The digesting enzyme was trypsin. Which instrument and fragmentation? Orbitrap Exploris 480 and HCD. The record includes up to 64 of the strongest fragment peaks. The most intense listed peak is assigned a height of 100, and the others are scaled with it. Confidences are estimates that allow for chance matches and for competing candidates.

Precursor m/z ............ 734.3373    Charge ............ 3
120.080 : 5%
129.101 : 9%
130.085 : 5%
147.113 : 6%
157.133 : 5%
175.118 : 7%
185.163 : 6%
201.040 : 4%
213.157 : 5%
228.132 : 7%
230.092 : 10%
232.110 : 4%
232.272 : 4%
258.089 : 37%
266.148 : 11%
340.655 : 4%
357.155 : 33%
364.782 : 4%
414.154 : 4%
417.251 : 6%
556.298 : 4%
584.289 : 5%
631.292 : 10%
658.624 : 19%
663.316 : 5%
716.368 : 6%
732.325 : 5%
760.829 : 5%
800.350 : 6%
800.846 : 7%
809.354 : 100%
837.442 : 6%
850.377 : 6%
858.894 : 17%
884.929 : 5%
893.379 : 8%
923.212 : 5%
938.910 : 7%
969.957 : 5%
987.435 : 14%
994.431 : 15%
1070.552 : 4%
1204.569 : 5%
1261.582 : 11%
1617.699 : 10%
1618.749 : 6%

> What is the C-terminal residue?
It is arginine (R).

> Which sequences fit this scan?
AGVPC(cam)VPGSDGPLTDDMDKNR
ID confidence: 0.99
Close rivals: -

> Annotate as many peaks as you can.
175.118 [y1], 417.251 [y3], 663.316 [y5], 893.379 [y7], 994.431 [y8], 1204.569 [y10], 1261.582 [y11], 631.292 [y11^2], 732.325 [y13^2], 760.829 [y14^2], 1617.699 [y15], 809.354 [y15^2], 858.894 [y16^2], 938.910 [y17^2], 987.435 [y18^2], 658.624 [y18^3], 228.132 [b3], 584.289 [b6], 800.350 [y15-H2O^2], 800.846 [y15-NH3^2], 850.377 [y16-NH3^2], 258.089 [int. PC(cam)]